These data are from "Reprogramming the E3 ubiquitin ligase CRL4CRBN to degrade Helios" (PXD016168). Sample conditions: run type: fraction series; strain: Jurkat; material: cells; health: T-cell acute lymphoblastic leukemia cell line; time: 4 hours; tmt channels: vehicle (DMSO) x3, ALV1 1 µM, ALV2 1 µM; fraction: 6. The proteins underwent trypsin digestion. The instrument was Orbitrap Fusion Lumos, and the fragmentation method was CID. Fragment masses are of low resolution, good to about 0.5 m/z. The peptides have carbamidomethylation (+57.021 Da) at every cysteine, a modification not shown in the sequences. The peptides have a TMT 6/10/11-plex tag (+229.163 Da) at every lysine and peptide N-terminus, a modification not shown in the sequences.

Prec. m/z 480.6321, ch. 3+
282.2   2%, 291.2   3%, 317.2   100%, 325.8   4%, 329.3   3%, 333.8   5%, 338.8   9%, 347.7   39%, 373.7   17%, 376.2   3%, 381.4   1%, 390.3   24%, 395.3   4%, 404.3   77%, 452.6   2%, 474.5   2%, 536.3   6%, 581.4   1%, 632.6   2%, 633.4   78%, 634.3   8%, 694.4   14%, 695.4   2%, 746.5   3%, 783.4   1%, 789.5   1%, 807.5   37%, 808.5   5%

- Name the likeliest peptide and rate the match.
  LHTLIPCK - 99%

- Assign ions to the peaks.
    291.2 b(3)++
  317.2 y(3)++
  338.8 b(4)-H2O++
  347.7 b(4)++
  373.7 y(4)++
  376.2 y(1)+
  395.3 b(5)-H2O++
  404.3 b(5)++
  536.3 y(2)+
  581.4 b(3)+
  633.4 y(3)+
  634.3 y(3)+ isotope
  694.4 b(4)+
  695.4 b(4)+ isotope
  746.5 y(4)+
  807.5 b(5)+
  808.5 b(5)+ isotope

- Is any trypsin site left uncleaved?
  Missed cleavages: none.

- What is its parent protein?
  Mitofusin-1 (MFN1, Q8IWA4), residues 492 to 499.

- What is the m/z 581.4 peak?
  The signal at m/z 581.4 is annotated b(3)+: the first 3 residues (LHT), charge 1+.